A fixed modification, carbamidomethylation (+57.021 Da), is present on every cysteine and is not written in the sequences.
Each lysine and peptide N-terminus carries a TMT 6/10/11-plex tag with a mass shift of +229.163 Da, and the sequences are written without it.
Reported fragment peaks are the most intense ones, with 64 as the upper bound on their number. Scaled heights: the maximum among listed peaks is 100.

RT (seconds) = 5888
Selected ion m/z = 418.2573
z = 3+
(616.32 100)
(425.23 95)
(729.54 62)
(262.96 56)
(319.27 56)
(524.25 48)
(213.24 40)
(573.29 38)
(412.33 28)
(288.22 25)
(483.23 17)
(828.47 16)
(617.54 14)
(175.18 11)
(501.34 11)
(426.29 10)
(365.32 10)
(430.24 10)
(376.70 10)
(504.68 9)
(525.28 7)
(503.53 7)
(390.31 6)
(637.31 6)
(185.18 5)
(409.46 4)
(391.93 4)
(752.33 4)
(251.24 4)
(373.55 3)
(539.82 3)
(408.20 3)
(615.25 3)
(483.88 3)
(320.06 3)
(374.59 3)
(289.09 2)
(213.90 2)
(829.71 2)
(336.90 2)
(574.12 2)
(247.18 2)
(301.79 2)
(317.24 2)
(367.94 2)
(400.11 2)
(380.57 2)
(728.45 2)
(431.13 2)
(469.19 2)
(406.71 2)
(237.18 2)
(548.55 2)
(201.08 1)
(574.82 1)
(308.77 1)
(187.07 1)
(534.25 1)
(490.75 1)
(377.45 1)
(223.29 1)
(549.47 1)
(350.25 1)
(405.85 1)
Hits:
  SLADLVHLR | secure, 99%
Chemical formula: C53[13C]4H98N15[15N]O15
Calculated mass: 1251.7502 Da
Backbone bonds with an ion: 7 of 8
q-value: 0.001
Protein match: Nicotinate phosphoribosyltransferase (PAPYR_260, A0ABQ8UV92)
Species: Paratrimastix pyriformis
Observed mass: 1251.750 Da
Stretches of unproven order: S1-L2
Fragment annotation:
| m/z | ion |
|---|---|
| 175.18 | y1 |
| 288.22 | y2 |
| 425.23 | y3 |
| 524.25 | y4 |
| 262.96 | y4++ |
| 637.31 | y5 |
| 319.27 | y5++ |
| 752.33 | y6 |
| 376.70 | y6++ |
| 430.24 | b2 |
| 501.34 | b3 |
| 616.32 | b4 |
| 729.54 | b5 |
| 365.32 | b5++ |
| 828.47 | b6 |
| 539.82 | b8++ |
| 408.20 | y3-NH3 |
| 213.24 | y5+++ or y3++ |
| 483.23 | b7++ or b3-H2O |
| 426.29 | y3 isotope |
| 431.13 | b2 isotope |
| 525.28 | y4 isotope |

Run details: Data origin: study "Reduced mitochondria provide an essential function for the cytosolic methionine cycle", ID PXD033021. The sample comes from Paratrimastix pyriformis. The sample: material: cells; tmt channels: differential centrifugation subcellular fractions (LOPIT). Proteins were subjected to digestion with trypsin. Acquisition: CID on Orbitrap Fusion. The fragment scans are low resolution (about ±0.5 m/z).